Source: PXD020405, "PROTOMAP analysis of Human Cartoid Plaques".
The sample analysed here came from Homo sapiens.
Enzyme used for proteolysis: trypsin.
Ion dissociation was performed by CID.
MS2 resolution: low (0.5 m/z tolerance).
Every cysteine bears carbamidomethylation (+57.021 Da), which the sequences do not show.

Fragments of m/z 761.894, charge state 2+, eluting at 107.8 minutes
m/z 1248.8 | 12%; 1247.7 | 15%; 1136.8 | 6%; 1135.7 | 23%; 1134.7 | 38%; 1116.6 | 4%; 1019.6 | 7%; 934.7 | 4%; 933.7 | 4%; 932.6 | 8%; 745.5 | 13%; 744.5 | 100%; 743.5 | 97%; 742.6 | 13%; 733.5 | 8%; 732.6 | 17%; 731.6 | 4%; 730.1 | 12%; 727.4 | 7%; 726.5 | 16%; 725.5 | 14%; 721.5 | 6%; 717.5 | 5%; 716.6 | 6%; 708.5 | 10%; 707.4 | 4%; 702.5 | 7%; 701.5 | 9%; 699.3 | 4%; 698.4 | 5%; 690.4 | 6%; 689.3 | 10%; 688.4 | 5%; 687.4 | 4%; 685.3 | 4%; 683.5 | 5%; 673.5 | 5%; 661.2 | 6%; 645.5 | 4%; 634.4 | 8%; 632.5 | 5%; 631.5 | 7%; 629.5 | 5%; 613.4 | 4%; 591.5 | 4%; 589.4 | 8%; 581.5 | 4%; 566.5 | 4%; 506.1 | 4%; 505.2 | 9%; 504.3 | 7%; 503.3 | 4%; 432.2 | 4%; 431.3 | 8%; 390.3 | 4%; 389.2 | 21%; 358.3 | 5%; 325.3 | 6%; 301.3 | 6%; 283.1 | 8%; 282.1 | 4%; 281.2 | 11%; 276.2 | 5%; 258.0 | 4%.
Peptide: QFLIEIM[+15.9949]EINEK
Confidence in the match: very strong, 99%
Other candidates: none
PTMs: oxidation on M7
Theoretical neutral mass: 1521.7749 Da
Intensity explained: 35%
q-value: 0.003
Protein: Iron-sulfur cluster co-chaperone protein HscB (HSCB, Q8IWL3)
Protein positions: 160-171
Stretches of unproven order: Q1-L3, I4-E5, M7-E8, I9-K12
Fragment matches: b3 389.2, y4 503.3, b5-H2O 613.4, b5 631.5, b6-H2O 726.5, b6 744.5, b6 13C 745.5, y9 1134.7, y9 13C 1135.7, y10 or b10 1247.7